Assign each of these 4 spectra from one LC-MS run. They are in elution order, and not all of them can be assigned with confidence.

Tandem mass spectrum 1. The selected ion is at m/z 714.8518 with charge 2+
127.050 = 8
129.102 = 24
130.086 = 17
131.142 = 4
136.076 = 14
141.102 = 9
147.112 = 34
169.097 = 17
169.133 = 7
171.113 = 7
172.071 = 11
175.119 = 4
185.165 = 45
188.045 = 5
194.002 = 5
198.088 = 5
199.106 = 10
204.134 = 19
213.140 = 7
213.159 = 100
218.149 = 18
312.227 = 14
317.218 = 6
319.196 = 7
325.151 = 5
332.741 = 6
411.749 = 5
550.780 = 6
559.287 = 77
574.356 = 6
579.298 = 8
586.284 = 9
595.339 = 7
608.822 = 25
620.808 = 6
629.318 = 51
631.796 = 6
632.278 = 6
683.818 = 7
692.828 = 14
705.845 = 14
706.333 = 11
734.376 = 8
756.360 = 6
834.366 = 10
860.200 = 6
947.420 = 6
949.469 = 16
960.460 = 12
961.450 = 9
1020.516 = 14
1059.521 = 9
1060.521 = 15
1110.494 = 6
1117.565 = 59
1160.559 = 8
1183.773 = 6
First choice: GNPTVEVDLYTAK with a sodium ion in place of a proton (+21.982 Da); the site is not settled (fairly confident, 90%)
Peaks accounted for: 129.102 y1-H2O, 130.086 y1-NH3, 136.076 imm Y, 147.112 y1, 172.071 b2, 218.149 y2, 319.196 y3, 595.339 y5, 620.808 y11-NH3++, 629.318 y11++, 705.845 prec-H2O++, 706.333 prec-NH3++, 834.366 b8, 947.420 b9, 960.460 y8, 1059.521 y9, 1110.494 b10, 1160.559 y10

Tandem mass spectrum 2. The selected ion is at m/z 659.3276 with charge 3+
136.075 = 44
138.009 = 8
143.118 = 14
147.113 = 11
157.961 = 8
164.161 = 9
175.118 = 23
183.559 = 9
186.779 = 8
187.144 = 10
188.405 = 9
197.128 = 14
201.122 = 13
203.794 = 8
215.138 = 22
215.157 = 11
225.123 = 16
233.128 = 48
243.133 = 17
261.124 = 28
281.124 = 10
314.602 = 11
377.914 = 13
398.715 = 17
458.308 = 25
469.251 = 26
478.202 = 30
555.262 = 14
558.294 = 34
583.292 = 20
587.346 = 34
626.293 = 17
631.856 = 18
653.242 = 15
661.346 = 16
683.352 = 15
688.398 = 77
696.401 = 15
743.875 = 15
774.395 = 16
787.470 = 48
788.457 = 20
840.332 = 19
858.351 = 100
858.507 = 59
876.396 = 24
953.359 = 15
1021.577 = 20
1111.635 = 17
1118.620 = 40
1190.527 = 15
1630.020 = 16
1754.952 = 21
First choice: (+57.02)-RPSANC(+57.02)DPYAVTEAIVR (leaning, 70%); or none of these (doubtful, 30%)
Peaks accounted for: 136.075 imm Y, 175.118 y1, 201.122 VT internal, 233.128 PY-CO internal, 261.124 PY internal, 458.308 y4, 469.251 b4, 478.202 b8++, 583.292 b5, 587.346 y5, 688.398 y6, 787.470 y7, 840.332 b7-H2O, 858.351 b7, 858.507 y8, 1021.577 y9, 1118.620 y10

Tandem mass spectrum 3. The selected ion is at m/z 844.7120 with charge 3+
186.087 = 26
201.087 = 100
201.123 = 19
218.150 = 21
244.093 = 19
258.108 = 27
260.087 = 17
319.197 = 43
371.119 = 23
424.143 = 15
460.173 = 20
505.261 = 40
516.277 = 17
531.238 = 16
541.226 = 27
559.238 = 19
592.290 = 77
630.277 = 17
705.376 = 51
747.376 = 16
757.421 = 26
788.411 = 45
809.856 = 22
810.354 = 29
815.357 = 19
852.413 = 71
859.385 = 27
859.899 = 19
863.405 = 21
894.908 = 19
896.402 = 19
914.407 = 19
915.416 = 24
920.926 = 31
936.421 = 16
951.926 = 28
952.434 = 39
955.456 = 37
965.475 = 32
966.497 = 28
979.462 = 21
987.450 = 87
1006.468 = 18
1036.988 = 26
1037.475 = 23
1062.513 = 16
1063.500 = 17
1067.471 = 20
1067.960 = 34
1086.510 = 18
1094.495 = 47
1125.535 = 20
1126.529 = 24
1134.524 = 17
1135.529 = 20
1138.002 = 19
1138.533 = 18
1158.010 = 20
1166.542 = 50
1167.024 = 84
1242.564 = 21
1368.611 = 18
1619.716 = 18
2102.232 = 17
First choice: AEGSDVANAVLDGADC(+57.02)IM(+15.99)LSGETAK with a sodium ion in place of a proton (+21.982 Da); the site is not settled (fairly confident, 90%)
Protein match: Pyruvate kinase PKM (Pkm, P52480)
Peaks accounted for: 186.087 AN internal, 201.087 b2, 201.123 y2-NH3, 218.150 y2, 244.093 GAD internal, 258.108 b3, 260.087 GSD internal, 319.197 y3, 460.173 b5, 505.261 y5, 531.238 a6, 541.226 b6-H2O, 559.238 b6, 592.290 y6, 630.277 b7, 705.376 y7, 788.411 y8-CH4SO, 809.856 y15++, 810.354 y15++ 13C, 815.357 b9, 852.413 y8, 859.385 y16++, 894.908 y17++, 896.402 b10-H2O, 914.407 b10, 951.926 y18++, 952.434 y18++ 13C, 987.450 y19++, 1036.988 y20++, 1094.495 y21++, 1125.535 y10, 1126.529 y10 13C, 1134.524 y23-CH4SO++, 1138.002 y22++, 1158.010 y23-NH3++, 1166.542 y23++, 1368.611 y13

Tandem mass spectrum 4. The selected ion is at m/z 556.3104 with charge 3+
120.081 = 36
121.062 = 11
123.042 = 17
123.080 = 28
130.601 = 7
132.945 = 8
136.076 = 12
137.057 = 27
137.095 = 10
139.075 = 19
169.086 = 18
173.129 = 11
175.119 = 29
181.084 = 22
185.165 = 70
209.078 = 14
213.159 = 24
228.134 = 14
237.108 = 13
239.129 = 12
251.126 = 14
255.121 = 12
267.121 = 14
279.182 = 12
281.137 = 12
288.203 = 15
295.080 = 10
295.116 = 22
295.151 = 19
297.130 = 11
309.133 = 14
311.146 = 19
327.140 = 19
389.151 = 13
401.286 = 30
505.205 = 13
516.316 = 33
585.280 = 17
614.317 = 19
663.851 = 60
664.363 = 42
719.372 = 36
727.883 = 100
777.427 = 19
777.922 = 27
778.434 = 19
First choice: IVQVTAADAFLDLIR, carrying a sodium ion in place of a proton (+21.982 Da) at an undetermined site (fairly confident, 90%)
Protein match: Excitatory amino acid transporter 1 (Slc1a3, P56564)
Peaks accounted for: 120.081 imm F, 175.119 y1, 185.165 a2, 213.159 b2, 228.134 VQ internal, 288.203 y2, 401.286 y3, 516.316 y4, 614.317 y11++, 663.851 y12++, 719.372 y13-NH3++, 727.883 y13++, 777.427 y14++, 777.922 y14++ 13C

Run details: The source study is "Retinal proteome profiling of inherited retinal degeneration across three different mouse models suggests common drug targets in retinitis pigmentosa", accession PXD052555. The sample originates from Mus musculus. Retinal proteomes of inherited retinal degeneration mouse models were compared with age- and sex-matched wild-type mice to find shared disease pathways and possible drug targets in retinitis pigmentosa. This set holds the rd10 cohort reared in darkness to postnatal day 28, then moved to cyclic light and sampled at postnatal day 38, with 6 rd10 and 6 wild-type retinas analysed by data-dependent acquisition. Sample conditions: material: retina; genotype: Pde6b rd10 homozygous; health: retinitis pigmentosa model; time: postnatal day 38; setting: dark rearing to postnatal day 28, then cyclic light rearing for 9 days; sex: female. The peptides come from proteins digested with trypsin. The peptide ions were fragmented by HCD; the mass spectrometer was Q Exactive.